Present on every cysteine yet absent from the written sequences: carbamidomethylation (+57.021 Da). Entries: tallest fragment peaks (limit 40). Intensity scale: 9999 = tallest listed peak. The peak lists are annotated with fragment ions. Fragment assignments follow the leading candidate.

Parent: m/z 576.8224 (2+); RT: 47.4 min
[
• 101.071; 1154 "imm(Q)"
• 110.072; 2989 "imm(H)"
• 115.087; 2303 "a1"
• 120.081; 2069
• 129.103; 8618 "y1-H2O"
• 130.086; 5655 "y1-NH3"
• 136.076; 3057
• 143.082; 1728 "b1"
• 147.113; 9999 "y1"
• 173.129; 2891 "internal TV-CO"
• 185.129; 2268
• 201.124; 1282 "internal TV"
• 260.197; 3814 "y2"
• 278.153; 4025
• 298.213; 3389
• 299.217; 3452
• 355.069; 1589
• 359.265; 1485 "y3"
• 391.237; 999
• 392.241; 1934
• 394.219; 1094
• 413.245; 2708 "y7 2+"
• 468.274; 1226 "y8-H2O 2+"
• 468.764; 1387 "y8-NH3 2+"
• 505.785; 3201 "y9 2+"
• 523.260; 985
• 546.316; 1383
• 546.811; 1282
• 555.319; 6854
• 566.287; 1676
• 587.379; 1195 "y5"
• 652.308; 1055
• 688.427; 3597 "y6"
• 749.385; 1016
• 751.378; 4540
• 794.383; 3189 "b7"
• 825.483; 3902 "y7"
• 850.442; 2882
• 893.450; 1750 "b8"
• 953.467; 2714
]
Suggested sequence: [Carbamyl]-VGQHTVEVLK
Posterior probability: 0.85
Elemental formula: C50H85N15O16
Theoretical neutral mass: 1151.6299 Da
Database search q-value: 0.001
Protein match: (R)-2-hydroxy-4-methylpentanoate CoA-transferase (hadA, Q5U921)

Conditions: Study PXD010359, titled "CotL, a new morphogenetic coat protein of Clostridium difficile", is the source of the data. Material from Clostridioides difficile 630 was analysed. The proteins were cleaved with trypsin. Instrument and fragmentation method: Q Exactive HF, HCD.